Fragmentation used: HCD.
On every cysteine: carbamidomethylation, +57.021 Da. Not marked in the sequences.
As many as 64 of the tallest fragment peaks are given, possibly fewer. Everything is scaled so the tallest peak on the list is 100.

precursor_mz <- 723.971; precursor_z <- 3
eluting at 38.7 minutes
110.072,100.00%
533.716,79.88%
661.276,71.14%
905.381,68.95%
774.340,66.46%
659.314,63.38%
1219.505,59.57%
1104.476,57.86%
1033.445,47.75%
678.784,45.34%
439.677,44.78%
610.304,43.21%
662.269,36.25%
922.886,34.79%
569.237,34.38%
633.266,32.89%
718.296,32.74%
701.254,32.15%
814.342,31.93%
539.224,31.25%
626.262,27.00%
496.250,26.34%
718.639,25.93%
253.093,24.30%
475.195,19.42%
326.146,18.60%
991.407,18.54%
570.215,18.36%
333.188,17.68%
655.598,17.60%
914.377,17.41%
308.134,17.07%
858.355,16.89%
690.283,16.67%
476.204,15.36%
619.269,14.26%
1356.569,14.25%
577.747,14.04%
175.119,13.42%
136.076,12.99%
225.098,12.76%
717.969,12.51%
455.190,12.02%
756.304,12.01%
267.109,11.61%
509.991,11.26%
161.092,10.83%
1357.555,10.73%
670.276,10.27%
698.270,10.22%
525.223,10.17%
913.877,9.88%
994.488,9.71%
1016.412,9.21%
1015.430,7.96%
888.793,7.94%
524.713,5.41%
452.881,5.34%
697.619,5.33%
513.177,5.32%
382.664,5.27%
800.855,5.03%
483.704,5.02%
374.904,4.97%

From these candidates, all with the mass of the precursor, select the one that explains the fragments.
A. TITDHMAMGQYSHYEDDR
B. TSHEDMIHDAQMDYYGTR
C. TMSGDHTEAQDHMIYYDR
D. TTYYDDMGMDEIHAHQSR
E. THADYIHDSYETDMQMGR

Which one? B, TSHEDMIHDAQMDYYGTR. Matching b and y ions: 1 for A, 25 for B, 1 for C, 1 for D and 1 for E.

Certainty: 0.99
Assigned peaks:
* 110.072 = immonium H
* 136.076 = immonium Y
* 161.092 = a2
* 175.119 = y1
* 225.098 = int. SH
* 253.093 = int. HD
* 267.109 = int. HE
* 308.134 = b3-H2O
* 326.146 = b3
* 333.188 = y3
* 455.190 = b4
* 476.204 = b8++
* 496.250 = y4
* 513.177 = int. HEDM
* 524.713 = b9-H2O++
* 533.716 = b9++
* 569.237 = b10++
* 570.215 = b5
* 633.266 = b11++
* 659.314 = y5
* 661.276 = y16+++
* 670.276 = y11-NH3++
* 678.784 = y11++
* 690.283 = y17+++
* 701.254 = b6
* 717.969 = parent-H2O+++
* 718.296 = parent-NH3+++
* 756.304 = b13++
* 774.340 = y6
* 800.855 = y13++
* 814.342 = b7
* 858.355 = y14++
* 905.381 = y7
* 913.877 = y15-H2O++
* 914.377 = y15-NH3++
* 922.886 = y15++
* 991.407 = y16++
* 1015.430 = y8-H2O
* 1016.412 = y8-NH3
* 1033.445 = y8
* 1104.476 = y9
* 1219.505 = y10
* 1356.569 = y11